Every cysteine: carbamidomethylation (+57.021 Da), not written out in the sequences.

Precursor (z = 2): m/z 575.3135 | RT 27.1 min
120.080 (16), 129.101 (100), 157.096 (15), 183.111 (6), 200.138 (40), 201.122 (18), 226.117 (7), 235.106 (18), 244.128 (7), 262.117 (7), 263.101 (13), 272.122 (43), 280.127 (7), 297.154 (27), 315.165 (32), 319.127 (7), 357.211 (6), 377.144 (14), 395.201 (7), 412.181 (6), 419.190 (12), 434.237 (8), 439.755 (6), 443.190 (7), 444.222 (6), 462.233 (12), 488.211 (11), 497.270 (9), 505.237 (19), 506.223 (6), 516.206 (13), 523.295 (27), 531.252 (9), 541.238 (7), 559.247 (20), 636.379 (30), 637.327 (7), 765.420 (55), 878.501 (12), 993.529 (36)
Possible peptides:
1. GVDIELGYRK | 99%
Modifications: none
Formula: C51H84N14O16
Theoretical neutral mass: 1148.6190 Da
Bond coverage: 5 of 9
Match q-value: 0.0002
Measured neutral mass: 1148.612 Da
Residues the ladder does not order: G1-V2, G7-K10
Assigned peaks:
- 129.10: a2
- 157.10: b2
- 244.13: a3
- 272.12: b3
- 439.76: y7^2+
- 497.27: y8^2+
- 523.30: y4
- 636.38: y5
- 765.42: y6
- 878.50: y7
- 993.53: y8

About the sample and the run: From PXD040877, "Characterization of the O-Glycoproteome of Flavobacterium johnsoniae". Source species: Flavobacterium johnsoniae UW101. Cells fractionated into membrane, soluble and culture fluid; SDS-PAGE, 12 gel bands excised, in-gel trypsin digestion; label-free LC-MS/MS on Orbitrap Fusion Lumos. Sample details: strain: UW101; material: soluble fraction; extract: SDS-PAGE gel bands, trypsin digest. The peptides result from digestion with trypsin. Spectrometer: Orbitrap Fusion Lumos.